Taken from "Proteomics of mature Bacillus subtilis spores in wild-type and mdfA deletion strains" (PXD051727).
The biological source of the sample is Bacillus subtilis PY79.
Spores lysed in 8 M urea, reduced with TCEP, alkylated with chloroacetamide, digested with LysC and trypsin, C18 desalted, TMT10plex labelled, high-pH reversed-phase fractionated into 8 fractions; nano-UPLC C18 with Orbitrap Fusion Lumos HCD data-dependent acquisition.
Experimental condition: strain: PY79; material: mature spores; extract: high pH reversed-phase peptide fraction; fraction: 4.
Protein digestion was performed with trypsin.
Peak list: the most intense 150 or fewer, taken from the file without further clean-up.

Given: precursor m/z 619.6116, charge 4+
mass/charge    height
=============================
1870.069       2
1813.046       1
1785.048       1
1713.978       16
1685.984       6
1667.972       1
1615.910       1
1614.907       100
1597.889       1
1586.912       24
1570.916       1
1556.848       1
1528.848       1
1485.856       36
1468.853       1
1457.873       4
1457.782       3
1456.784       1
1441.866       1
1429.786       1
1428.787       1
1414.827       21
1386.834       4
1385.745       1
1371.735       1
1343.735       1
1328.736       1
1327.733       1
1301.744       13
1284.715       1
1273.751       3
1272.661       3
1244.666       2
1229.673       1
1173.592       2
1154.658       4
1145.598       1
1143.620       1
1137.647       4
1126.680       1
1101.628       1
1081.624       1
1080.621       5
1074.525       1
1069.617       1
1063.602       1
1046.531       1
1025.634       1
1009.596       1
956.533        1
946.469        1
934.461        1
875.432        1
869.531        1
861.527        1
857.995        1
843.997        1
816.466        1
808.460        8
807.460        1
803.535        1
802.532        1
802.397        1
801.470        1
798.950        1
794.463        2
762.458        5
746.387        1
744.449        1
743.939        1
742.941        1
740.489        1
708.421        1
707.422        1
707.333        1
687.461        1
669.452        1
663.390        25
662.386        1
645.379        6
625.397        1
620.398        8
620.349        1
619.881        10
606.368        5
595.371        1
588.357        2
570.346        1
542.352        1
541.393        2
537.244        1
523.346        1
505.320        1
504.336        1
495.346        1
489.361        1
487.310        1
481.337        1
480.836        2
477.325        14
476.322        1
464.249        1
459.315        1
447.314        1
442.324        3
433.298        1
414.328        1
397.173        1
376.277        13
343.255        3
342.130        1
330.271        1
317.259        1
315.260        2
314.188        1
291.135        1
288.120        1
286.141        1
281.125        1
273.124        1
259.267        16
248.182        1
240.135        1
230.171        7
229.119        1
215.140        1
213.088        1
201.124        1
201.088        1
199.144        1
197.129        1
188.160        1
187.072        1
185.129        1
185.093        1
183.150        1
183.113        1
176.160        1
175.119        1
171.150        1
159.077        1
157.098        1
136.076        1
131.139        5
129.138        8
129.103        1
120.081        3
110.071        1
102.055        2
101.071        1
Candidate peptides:
1. [+229.1629]-IVVQAEREFLAEVVGETK[+229.1629] (99%)
Formula: C106[13C]8H189N25[15N]2O33 | Calculated monoisotopic mass: 2474.4150 Da | Precursor error: +0.9 ppm | Matched intensity: 76% | From protein: Spore coat protein E (cotE, P14016) | Residues: 125-142 | Protein's organism: Bacillus subtilis | Observed mass: 2474.417 Da | Order taken from the database: E8-F9
Peak identities: 101.071 [Imm-Q], 102.055 [Imm-E], 120.081 [Imm-F], 129.103 [internal-VG-CO], 129.138 [reporter ion], 131.139 [reporter ion], 157.098 [internal-VG], 159.077 [internal-GE-CO], 171.150 [internal-VV-CO], 185.129 [internal-LA], 187.072 [internal-GE], 199.144 [internal-VV], 201.088 [internal-AE], 201.124 [internal-EV-CO], 229.119 [internal-EV], 230.171 [whole tag], 286.141 [internal-VGE], 288.120 [internal-GET], 315.260 [a1+], 343.255 [b1+], 376.277 [y1+], 414.328 [a2+], 442.324 [b2+], 459.315 [y2-H2O+], 477.325 [y2+], 541.393 [b3+], 588.357 [y3-H2O+], 606.368 [y3+], 645.379 [y4-H2O+], 663.390 [y4+], 669.452 [b4+], 740.489 [b5+], 762.458 [y5+], 798.950 [b12-H2O++], 861.527 [y6+], 869.531 [b6+], 1025.634 [b7+], 1137.647 [b8-NH3+], 1273.751 [a9+], 1284.715 [b9-NH3+], 1301.744 [b9+], 1386.834 [a10+], 1414.827 [b10+], 1457.873 [a11+], 1468.853 [b11-NH3+], 1485.856 [b11+], 1586.912 [a12+], 1597.889 [b12-NH3+], 1614.907 [b12+], 1615.910 [b12+ isotope], 1685.984 [a13+], 1713.978 [b13+], 1785.048 [a14+], 1813.046 [b14+], 1870.069 [b15+]